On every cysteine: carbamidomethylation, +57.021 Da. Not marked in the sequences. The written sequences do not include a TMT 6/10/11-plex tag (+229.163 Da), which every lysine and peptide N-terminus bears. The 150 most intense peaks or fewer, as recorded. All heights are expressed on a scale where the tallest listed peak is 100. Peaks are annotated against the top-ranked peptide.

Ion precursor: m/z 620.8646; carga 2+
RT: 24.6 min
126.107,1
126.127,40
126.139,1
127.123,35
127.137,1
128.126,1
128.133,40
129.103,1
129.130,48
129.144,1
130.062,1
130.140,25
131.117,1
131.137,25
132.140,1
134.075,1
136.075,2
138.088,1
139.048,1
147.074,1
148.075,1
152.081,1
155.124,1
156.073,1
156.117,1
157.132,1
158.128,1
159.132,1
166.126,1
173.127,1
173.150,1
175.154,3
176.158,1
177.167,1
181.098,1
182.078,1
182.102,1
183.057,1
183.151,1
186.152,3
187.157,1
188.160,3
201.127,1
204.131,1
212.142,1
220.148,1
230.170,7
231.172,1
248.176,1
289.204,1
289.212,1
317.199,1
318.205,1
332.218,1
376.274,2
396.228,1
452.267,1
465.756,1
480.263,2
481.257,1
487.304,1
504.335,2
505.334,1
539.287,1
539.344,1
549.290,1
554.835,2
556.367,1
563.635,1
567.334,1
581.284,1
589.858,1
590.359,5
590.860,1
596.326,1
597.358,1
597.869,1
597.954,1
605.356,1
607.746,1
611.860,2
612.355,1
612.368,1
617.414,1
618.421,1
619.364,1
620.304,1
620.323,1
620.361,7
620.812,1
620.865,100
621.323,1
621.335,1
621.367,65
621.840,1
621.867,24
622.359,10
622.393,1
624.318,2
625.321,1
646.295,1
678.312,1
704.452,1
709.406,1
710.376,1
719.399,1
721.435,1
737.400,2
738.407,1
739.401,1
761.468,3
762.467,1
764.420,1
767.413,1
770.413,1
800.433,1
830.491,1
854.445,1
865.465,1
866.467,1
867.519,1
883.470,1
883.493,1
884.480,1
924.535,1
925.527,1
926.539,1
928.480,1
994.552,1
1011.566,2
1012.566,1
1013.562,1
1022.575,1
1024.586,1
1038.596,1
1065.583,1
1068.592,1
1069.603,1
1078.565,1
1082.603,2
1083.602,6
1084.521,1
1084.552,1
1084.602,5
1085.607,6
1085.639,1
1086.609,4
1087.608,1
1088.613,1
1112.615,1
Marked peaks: y1 +K 376.274, y2 +Q 504.335, y3 +I 617.414, y4 +S 704.452, y5 +G 761.468, y6 +Y 924.535, b1 +S 317.199, b2 +Y 480.263, b4 +GS 624.318, b5 +I 737.400, b6 +Q 865.465, y2-NH3 487.304, b5-H2O 719.399, a1 289.204, a2 452.267, a4 596.326, a5 709.406, parent-H2O 2+ 611.860, parent 2+ 620.865, Imm-Y 136.075, tag ion 230.170, reporter 126.127, reporter 127.123, reporter 127.137, reporter 128.126, reporter 128.133, reporter 129.130, reporter 129.144, reporter 130.140, reporter 131.137, reporter isotope 132.140, tag ion isotope 231.172, b1 isotope 318.205, y2 isotope 505.334, y3 isotope 618.421, parent 2+ isotope 621.367, parent 2+ 2nd isotope 621.867, b4 isotope 625.321, b5 isotope 738.407, y5 isotope 762.467, b6 isotope 866.467
Sequence: SYGSIQK 99%
Formula: C50[13C]8H95N11[15N]2O16; Theoretical neutral mass: 1239.7229 Da; Matched intensity: 81%; Backbone bonds with an ion: 6 of 6; Protein match: Uncharacterized protein (HaLaN_01902, A0A699YCK5); Precursor neutral mass: 1239.715 Da

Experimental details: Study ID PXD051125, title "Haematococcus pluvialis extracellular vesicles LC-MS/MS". Sample conditions: organism: Haematococcus pluvialis; material: extracellular vesicles from culture medium; treatment: high light (350 µmol/m2/s) and sodium acetate (45 mM) stress; extract: exosome protein extraction kit, tryptic peptides; method: TMT labelling, HPLC fractionation, LC-MS/MS. Proteolysis was carried out with trypsin.